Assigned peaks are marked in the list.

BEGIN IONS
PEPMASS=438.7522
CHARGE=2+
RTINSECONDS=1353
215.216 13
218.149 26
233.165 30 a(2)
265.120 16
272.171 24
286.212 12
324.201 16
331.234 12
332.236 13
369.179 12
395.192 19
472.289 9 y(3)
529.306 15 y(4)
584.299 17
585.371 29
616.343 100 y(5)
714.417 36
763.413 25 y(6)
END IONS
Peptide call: IFSGPK[+72.0211]R (0.75)

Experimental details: Sampled organism(s): Homo sapiens. The sample: strain: HepG2; material: cells; health: hepatoblastoma; genotype: SIRT1 knockout; extract: lysine lactylation peptide enrichment (pan anti-Kla). Digestion: trypsin. Measured on Q Exactive HF (HCD).